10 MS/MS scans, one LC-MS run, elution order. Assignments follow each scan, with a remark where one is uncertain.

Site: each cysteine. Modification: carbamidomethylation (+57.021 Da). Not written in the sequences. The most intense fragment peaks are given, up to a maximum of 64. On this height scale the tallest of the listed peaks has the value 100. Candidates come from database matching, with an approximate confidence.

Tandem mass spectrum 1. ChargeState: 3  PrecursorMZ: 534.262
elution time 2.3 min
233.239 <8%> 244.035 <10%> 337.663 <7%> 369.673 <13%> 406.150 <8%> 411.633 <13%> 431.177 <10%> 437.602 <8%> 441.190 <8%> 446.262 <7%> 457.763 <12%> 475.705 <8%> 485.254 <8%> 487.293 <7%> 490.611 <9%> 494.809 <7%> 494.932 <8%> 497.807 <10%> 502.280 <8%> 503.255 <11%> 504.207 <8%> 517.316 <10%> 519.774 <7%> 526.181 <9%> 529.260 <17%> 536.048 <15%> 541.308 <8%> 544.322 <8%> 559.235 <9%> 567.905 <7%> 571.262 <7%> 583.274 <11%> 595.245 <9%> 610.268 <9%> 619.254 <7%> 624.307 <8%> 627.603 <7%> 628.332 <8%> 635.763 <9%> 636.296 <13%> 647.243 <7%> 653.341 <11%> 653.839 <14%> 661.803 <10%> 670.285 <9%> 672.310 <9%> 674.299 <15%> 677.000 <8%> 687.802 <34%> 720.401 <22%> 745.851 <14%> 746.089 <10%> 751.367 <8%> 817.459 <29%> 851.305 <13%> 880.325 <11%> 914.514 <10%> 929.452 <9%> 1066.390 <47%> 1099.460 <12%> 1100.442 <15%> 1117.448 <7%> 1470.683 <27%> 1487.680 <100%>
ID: ILEKESNDMQHEK
Match probability: 90%
What each peak is: 1487.68 [y12], 687.80 [y11(2+)], 1100.44 [y9-17], 1099.46 [y9-18], 929.45 [b8], 559.24 [y9(2+)], 672.31 [y5], 1117.45 [y9]

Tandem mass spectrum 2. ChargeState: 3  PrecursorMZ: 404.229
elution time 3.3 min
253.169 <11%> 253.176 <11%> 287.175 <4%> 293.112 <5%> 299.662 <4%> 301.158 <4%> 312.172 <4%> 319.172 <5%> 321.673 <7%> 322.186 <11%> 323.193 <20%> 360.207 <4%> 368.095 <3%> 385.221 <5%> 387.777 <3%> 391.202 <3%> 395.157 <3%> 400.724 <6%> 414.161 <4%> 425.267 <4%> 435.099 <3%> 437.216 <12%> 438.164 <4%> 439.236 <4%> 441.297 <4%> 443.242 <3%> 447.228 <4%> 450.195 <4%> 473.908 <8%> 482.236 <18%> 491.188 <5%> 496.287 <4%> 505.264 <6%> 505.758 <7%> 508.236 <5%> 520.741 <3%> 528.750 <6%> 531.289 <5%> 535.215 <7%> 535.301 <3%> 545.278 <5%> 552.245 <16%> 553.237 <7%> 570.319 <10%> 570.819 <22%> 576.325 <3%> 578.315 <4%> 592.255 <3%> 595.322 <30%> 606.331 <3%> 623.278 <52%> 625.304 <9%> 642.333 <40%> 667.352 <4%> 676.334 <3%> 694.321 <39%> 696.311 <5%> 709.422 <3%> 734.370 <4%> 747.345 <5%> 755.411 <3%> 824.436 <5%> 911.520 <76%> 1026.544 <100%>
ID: ALDLRPGQGQR
Match probability: 95%
What each peak is: 1026.54 [y9], 911.52 [y8], 642.33 [y6], 570.32 [y10(2+)], 625.30 [y6-17], 321.67 [y6(2+)], 505.26 [y9-17(2+)], 545.28 [y5], 385.22 [internal DLR]

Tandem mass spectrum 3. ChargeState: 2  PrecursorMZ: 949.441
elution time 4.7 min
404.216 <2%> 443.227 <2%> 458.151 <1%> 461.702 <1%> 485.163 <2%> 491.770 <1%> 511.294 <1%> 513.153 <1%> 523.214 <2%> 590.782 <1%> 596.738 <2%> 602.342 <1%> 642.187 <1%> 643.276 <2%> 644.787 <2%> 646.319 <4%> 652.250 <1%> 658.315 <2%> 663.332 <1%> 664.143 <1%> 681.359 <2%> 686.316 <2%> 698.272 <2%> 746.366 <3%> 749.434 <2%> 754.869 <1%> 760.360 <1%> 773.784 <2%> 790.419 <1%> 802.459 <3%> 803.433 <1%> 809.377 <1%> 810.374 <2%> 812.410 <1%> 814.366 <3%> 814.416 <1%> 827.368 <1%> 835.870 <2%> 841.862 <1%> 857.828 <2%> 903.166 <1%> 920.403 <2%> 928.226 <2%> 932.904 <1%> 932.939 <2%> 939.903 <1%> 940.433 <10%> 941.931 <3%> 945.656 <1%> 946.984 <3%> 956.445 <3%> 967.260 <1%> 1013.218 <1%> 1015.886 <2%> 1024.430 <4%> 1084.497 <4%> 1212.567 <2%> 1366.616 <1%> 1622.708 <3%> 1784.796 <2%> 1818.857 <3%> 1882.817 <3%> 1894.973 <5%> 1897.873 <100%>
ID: LNQSNEQQFYNQQEK
Match probability: 99%
What each peak is: 1897.87 [prec], 940.43 [prec-18(2+)], 646.32 [y5], 1084.50 [y8], 1622.71 [b13], 956.45 [y7], 814.37 [b7], 404.22 [y3], 443.23 [b4], 1212.57 [y9], 686.32 [b6], 658.32 [a6], 835.87 [y13(2+)], 1784.80 [y14], 1366.62 [b11], 827.37 [y13-17(2+)], 809.38 [y6]

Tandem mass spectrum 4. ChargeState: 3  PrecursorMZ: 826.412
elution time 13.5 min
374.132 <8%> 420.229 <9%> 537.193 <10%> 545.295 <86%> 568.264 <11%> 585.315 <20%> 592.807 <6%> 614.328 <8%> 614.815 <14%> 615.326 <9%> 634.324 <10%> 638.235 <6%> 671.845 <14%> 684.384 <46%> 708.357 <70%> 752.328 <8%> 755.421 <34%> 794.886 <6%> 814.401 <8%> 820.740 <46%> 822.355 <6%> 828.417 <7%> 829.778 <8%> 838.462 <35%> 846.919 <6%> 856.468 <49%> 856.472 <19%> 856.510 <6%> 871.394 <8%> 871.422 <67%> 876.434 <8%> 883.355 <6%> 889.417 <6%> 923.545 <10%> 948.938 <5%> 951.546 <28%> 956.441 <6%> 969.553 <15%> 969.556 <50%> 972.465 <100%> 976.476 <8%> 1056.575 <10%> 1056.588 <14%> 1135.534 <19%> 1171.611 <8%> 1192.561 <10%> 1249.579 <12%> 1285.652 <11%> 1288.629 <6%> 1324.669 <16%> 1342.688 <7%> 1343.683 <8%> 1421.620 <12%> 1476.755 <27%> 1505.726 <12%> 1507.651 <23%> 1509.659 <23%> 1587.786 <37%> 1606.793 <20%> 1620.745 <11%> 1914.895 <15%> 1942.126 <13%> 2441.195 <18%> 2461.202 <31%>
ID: RLEWVASISGGVSYTYYPDSVK
Match probability: 90%
What each peak is: 972.47 [y8], 545.30 [y5], 708.36 [y6], 871.42 [y7], 820.74 [prec-17(3+)], 684.38 [b5], 755.42 [b6], 585.32 [b4], 1135.53 [y9], 568.26 [y9(2+)], 876.43 [b16-18(2+)]

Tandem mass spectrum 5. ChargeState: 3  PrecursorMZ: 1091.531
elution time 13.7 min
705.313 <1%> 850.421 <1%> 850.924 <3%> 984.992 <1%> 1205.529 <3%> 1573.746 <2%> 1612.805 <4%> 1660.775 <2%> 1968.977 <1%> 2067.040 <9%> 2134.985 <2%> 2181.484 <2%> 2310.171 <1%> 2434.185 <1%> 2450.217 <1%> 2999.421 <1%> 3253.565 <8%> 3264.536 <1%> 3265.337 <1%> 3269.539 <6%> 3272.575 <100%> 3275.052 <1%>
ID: SKNAEM(ox)FPSPTPPLVSPTAVIEEENDDSVR
Match probability: 90%
What each peak is: 3272.58 [prec], 2067.04 [y19], 1612.81 [b15], 1205.53 [y10], 1660.78 [y15], 1573.75 [y14], 1968.98 [b19], 850.42 [b16(2+)], 2310.17 [b22], 984.99 [b19(2+)], 705.31 [y6]

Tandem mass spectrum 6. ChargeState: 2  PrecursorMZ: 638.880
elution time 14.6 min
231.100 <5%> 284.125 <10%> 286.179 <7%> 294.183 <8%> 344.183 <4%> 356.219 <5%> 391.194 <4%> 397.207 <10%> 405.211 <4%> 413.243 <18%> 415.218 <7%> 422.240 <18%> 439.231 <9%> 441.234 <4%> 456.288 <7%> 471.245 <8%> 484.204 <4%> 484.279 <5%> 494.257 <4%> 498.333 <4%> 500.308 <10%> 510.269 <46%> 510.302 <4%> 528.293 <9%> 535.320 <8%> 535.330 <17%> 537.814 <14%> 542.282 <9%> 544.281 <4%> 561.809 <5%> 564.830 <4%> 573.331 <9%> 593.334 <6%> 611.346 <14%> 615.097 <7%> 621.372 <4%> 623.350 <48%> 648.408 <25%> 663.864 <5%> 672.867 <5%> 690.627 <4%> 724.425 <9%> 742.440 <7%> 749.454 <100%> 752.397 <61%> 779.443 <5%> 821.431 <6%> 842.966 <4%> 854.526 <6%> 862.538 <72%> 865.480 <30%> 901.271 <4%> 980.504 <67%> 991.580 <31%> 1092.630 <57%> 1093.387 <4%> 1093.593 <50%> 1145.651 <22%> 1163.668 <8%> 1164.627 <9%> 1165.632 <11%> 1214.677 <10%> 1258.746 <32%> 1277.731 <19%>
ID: LATELTILQFK
Match probability: 99%
What each peak is: 749.45 [y6], 862.54 [y7], 1092.63 [y9], 991.58 [y8], 648.41 [y5], 1145.65 [y10-18], 422.24 [y3], 611.35 [b6-18], 537.81 [y9-18(2+)], 397.21 [b4-18], 724.43 [b7-18], 573.33 [y10-18(2+)], 294.18 [y2], 1163.67 [y10], 535.32 [y4], 742.44 [b7], 415.22 [b4], 286.18 [b3], 405.21 [y3-17], 344.18 [internal TEL]
Probable co-eluting peptide: LALDLEIATYR (2+), giving 413.24 [b4], 439.23 [y3], 510.27 [y4], 623.35 [y5], 752.40 [y6], 865.48 [y7], 980.50 [y8], 1093.59 [y9], 1164.63 [y10]

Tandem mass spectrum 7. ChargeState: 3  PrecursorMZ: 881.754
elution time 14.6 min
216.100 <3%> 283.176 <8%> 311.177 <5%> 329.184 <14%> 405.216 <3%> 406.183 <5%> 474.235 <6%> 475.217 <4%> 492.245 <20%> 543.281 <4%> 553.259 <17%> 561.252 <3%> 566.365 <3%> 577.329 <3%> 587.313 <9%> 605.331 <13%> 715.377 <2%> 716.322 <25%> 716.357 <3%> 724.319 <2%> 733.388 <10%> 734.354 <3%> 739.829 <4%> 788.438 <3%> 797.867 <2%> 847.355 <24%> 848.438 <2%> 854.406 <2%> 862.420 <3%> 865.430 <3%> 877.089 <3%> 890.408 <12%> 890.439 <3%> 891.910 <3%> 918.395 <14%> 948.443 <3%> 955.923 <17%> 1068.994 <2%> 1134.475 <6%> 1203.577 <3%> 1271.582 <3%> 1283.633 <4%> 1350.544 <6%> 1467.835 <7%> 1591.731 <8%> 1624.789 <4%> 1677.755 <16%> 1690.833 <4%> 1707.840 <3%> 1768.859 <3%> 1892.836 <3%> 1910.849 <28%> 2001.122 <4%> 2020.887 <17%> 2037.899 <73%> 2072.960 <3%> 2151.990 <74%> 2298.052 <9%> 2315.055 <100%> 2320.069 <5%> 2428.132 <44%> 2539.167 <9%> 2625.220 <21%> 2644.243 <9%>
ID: NTLYLQM(ox)SSLKSEDTALYYCAR
Match probability: 90%
What each peak is: 2315.06 [y19], 2151.99 [y18], 2428.13 [y20], 1910.85 [y16], 492.25 [b4], 955.92 [y16(2+)], 2020.89 [y17-18], 329.18 [b3], 605.33 [b5], 733.39 [b6], 587.31 [b5-18], 2298.05 [y19-17], 474.24 [b4-18], 406.18 [y3], 311.18 [b3-18], 475.22 [b4-17], 716.36 [b6-17], 577.33 [a5], 216.10 [b2], 862.42 [b7-18], 1892.84 [y16-18], 715.38 [b6-18]

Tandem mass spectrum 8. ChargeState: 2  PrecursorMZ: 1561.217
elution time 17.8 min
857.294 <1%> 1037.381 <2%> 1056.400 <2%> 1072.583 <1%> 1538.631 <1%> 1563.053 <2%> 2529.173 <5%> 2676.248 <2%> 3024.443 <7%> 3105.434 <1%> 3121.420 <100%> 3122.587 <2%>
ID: NAEMFPS(ph)PTPPLVSPTAVIEEENDDSVR
Match probability: 50%
Runners-up: anything else [50%]
What each peak is: 3121.42 [prec], 2529.17 [y23], 1037.38 [b9-18], 2676.25 [y24], 857.29 [b7]

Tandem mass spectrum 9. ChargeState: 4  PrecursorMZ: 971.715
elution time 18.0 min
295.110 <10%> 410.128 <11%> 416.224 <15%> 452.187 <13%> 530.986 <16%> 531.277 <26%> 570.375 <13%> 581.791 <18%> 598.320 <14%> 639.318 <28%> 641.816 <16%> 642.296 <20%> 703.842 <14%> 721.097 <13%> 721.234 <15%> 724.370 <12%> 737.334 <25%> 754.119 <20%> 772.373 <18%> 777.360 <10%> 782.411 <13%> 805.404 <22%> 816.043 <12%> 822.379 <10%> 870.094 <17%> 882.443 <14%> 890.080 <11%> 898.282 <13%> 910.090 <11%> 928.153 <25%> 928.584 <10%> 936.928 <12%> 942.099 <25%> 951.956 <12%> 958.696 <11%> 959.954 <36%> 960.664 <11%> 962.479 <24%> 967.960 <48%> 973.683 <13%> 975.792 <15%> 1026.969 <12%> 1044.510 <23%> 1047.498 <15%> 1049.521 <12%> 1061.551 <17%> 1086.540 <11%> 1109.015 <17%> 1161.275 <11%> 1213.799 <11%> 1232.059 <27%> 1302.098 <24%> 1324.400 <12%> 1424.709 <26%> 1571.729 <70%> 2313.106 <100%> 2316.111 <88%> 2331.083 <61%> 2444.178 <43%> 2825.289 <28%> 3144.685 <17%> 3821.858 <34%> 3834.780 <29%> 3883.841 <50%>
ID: KQVTLTCMVTDFM(ox)PEDIYVEWTNNGKTELNYK
Match probability: 90%
What each peak is: 2313.11 [y19], 1571.73 [b13], 3883.84 [prec], 639.32 [b11(2+)], 1424.71 [b12], 531.28 [b9(2+)], 1302.10 [b21(2+)], 962.48 [b8], 1044.51 [b9-17], 1061.55 [b9], 416.22 [b7(2+)], 703.84 [b12-18(2+)], 1049.52 [y9-17], 777.36 [b13-18(2+)]

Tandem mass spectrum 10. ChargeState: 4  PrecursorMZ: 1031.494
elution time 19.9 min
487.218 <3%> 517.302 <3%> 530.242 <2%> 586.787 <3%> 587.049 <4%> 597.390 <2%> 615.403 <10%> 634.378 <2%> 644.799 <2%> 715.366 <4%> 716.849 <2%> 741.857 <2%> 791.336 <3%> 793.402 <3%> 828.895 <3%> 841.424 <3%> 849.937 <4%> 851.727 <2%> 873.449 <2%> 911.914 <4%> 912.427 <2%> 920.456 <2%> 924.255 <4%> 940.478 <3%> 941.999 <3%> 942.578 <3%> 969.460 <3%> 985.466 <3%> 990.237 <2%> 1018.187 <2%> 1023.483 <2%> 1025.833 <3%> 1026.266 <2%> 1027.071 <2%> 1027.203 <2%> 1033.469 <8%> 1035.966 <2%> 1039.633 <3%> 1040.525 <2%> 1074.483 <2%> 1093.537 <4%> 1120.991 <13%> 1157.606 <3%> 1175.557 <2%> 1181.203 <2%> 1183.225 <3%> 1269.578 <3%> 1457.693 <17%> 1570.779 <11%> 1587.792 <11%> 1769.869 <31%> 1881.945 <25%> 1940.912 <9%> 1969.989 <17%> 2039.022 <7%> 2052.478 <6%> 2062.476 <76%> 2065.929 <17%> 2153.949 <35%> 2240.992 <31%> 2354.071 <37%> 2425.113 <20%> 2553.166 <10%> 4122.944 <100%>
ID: IDENKVDNMLDGLLQAISSEDPQDIDTDEMQDFLKK
Match probability: 90%
What each peak is: 4122.94 [prec], 2354.07 [y20], 2153.95 [y18], 2240.99 [y19], 1769.87 [b16], 2425.11 [y21], 1969.99 [b18], 1457.69 [b13], 1120.99 [y19(2+)], 1570.78 [b14], 2553.17 [y22], 2039.02 [b19-18], 1093.54 [b20(2+)], 942.00 [b17(2+)], 487.22 [internal DENK], 586.79 [b10(2+)], 969.46 [y16(2+)], 1269.58 [b11-18], 741.86 [y12(2+)], 851.73 [y22(3+)], 530.24 [b9(2+)]

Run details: Taxonomy: Saccharomyces cerevisiae. Recorded for this sample: genotype: wild type. The digest was prepared with trypsin.